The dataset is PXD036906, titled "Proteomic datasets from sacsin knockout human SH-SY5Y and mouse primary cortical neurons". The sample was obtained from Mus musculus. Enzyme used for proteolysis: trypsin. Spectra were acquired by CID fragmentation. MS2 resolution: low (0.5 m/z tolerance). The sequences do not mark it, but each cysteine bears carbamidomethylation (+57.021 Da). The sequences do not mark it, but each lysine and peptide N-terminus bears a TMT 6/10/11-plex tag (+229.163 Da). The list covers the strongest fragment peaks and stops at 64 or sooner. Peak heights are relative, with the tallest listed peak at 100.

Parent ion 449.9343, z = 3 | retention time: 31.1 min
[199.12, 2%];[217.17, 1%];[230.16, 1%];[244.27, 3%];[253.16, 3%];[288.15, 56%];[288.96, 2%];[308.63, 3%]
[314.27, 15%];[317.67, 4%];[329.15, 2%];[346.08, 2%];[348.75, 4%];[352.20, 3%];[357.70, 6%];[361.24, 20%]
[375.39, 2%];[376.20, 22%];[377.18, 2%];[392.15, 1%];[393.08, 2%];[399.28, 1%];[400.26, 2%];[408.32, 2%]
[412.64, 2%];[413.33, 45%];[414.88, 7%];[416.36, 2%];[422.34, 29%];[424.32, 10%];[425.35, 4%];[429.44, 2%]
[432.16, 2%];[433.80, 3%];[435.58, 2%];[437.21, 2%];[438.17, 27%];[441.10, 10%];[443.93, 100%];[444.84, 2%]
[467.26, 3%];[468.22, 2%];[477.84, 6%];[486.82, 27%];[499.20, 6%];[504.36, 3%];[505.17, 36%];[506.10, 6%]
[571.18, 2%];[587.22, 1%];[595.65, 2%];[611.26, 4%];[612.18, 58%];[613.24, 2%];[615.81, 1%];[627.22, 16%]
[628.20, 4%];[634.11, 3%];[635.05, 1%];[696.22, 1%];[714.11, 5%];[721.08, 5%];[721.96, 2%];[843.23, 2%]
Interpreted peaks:
* 376.20 = y1+ +K
* 505.17 = y2+ +E
* 361.24 = y4++ +SE
* 400.26 = b2+ +GI
* 499.20 = b3+ +V
* 627.22 = b4+ +Q
* 314.27 = b4++
* 357.70 = b5++ +S
* 422.34 = b6++ +E
* 486.82 = b7++ +E
* 413.33 = b6-H2O++
* 443.93 = precursor-H2O+++
* 377.18 = y1+ 13C
* 506.10 = y2+ 13C
* 628.20 = b4+ 13C
Call: GIVQSEEK 99%
PTMs: only the fixed ones; Molecular formula: C53[13C]8H104N12[15N]2O19; Theoretical neutral mass: 1346.7811 Da; Precursor mass error: -0.0 ppm; Share of listed intensity explained: 55%; Backbone bonds with an ion: 6 of 7; From protein: Exocyst complex component 4 (Exoc4, O35382); Location: 626-633; Organism: Mus musculus; Precursor neutral mass: 1346.781 Da